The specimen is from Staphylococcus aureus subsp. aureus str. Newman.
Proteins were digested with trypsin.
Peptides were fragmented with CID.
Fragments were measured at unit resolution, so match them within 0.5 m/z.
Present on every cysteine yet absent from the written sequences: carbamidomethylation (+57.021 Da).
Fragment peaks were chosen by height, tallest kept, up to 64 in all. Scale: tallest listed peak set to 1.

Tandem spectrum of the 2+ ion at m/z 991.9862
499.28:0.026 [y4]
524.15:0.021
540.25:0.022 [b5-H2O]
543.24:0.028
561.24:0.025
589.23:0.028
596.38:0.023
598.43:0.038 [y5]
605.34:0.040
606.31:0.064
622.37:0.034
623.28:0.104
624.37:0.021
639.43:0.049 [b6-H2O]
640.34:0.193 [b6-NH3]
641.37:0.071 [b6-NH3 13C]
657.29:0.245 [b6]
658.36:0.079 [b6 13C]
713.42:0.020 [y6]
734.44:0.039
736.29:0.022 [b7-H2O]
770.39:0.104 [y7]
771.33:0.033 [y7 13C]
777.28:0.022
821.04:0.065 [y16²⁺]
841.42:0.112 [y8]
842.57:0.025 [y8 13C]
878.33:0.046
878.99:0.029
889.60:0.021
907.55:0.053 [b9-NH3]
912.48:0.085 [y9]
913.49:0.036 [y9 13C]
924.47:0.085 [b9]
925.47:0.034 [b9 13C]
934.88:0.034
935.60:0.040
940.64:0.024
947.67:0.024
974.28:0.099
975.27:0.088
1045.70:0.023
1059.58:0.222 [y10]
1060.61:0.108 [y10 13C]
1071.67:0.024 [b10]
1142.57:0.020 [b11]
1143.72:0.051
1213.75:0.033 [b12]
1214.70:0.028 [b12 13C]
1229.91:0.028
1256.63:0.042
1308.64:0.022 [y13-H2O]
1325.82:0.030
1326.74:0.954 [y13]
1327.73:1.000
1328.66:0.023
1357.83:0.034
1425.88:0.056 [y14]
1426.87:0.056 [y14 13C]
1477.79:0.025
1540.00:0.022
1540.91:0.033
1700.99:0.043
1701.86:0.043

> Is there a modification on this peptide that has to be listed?
Yes, a heavy SILAC label on K19.

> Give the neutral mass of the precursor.
(m/z − 1.00728) × 2 = 1981.958 Da.

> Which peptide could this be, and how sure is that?
NNNTNVPGIFAAGDVTDQK[+8.0142]
Reliability: very strong, 99%
Competing matches: n/a

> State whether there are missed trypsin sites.
Count: 0.

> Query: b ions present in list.
b6, b9, b10, b11 and b12.

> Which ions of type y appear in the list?
y4, y5, y6, y7, y8, y9, y10, y13, y14 and y16.

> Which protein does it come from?
Alkyl hydroperoxide reductase subunit F (ahpF, P66012), residues 464 to 482.